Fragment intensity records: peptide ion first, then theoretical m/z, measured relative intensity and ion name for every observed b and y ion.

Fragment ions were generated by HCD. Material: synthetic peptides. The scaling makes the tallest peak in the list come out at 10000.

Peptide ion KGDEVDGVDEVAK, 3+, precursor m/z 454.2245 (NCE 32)
(147.113 3401) <y_1>
(186.124 400) <b_2>
(218.150 3999) <y_2>
(301.151 1300) <b_3>
(317.218 2200) <y_3>
(430.193 4399) <b_4>
(446.261 1500) <y_4>
(529.262 3401) <b_5>
(561.288 10000) <y_5>
(644.289 1500) <b_6>
(660.356 900) <y_6>
(701.310 3101) <b_7>
(717.378 2200) <y_7>
(832.405 1600) <y_8>
(915.405 200) <b_9>

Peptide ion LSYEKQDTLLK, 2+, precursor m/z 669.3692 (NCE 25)
(147.113 3899) <y_1>
(201.123 1400) <b_2>
(260.197 3000) <y_2>
(364.187 200) <b_3>
(373.281 600) <y_3>
(423.258 400) <y_7++>
(474.329 3000) <y_4>
(483.232 500) <b_8++>
(487.779 500) <y_8++>
(493.229 1500) <b_4>
(539.774 400) <b_9++>
(569.311 10000) <y_9++>
(589.356 1200) <y_5>
(596.316 200) <b_10++>
(612.827 9302) <y_10++>
(621.324 600) <b_5>
(717.414 3101) <y_6>
(749.383 600) <b_6>
(845.509 3701) <y_7>
(864.410 2300) <b_7>
(965.457 1300) <b_8>
(974.552 2700) <y_8>
(1078.542 3201) <b_9>
(1137.615 1801) <y_9>
(1191.626 2500) <b_10>
(1224.647 400) <y_10>

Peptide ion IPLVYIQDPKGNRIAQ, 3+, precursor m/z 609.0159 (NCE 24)
(147.076 323) <y_1>
(211.144 2419) <b_2>
(324.228 645) <b_3>
(423.297 806) <b_4>
(442.259 10000) <y_8++>
(563.802 323) <y_10++>
(586.360 484) <b_5>
(620.344 968) <y_11++>
(658.363 484) <y_6>
(699.444 161) <b_6>
(701.875 3709) <y_12++>
(751.410 3224) <y_13++>
(807.952 3547) <y_14++>
(856.478 2258) <y_15++>
(883.511 484) <y_8>
(942.529 1774) <b_8>

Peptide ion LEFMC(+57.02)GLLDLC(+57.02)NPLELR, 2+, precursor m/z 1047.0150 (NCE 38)
(175.119 5000) <y_1>
(243.134 10000) <b_2>
(288.203 5698) <y_2>
(390.202 3601) <b_3>
(417.246 1100) <y_3>
(627.382 4600) <y_5>
(741.425 1700) <y_6>
(901.456 3000) <y_7>
(1014.540 7402) <y_8>
(1129.567 4600) <y_9>
(1242.651 3999) <y_10>
(1355.735 1100) <y_11>
(1412.757 2400) <y_12>
(1572.787 700) <y_13>

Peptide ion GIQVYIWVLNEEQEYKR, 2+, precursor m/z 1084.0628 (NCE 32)
(171.113 1400) <b_2>
(175.119 1600) <y_1>
(299.171 10000) <b_3>
(303.214 600) <y_2>
(398.240 5200) <b_4>
(466.277 1200) <y_3>
(561.303 3799) <b_5>
(595.320 500) <y_4>
(674.387 2200) <b_6>
(723.378 1000) <y_5>
(747.373 1200) <y_11++>
(803.915 400) <y_12++>
(852.421 1200) <y_6>
(860.466 1400) <b_7>
(885.446 700) <y_13++>
(934.981 600) <y_14++>
(959.535 900) <b_8>
(981.464 1200) <y_7>
(999.010 100) <y_15++>
(1072.619 300) <b_9>
(1095.506 3899) <y_8>
(1208.591 5601) <y_9>
(1307.659 3999) <y_10>
(1493.738 4500) <y_11>
(1606.822 1100) <y_12>
(1769.886 500) <y_13>

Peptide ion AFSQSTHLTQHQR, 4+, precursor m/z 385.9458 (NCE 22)
(175.119 300) <y_1>
(219.113 1600) <b_2>
(303.178 500) <y_2>
(412.546 500) <y_10+++>
(440.236 1200) <y_3>
(441.557 7798) <y_11+++>
(460.246 2200) <y_7++>
(490.580 2300) <y_12+++>
(510.770 1400) <y_8++>
(554.286 10000) <y_9++>
(618.316 1899) <y_10++>
(661.832 3301) <y_11++>
(669.343 1500) <y_5>
(782.427 800) <y_6>

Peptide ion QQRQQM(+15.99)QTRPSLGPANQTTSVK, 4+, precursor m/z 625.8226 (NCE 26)
(147.113 806) <y_1>
(246.181 323) <y_2>
(333.213 484) <y_3>
(389.209 806) <y_7++>
(434.261 1290) <y_4>
(473.254 3225) <y_9++>
(501.764 968) <y_10++>
(519.263 1129) <b_13+++>
(535.309 3064) <y_5>
(575.293 968) <b_15+++>
(613.308 968) <b_16+++>
(655.994 645) <b_17+++>
(663.367 1936) <y_6>
(693.339 323) <b_11++>
(748.722 968) <y_20+++>
(749.881 1774) <b_12++>
(777.410 4355) <y_7>
(778.392 10000) <b_13++>
(791.408 484) <y_21+++>
(842.952 645) <y_16++>
(848.447 2097) <y_8>
(862.436 2742) <b_15++>
(916.470 323) <y_17++>
(919.458 645) <b_16++>
(945.500 484) <y_9>
(983.487 323) <b_17++>
(1002.521 323) <y_10>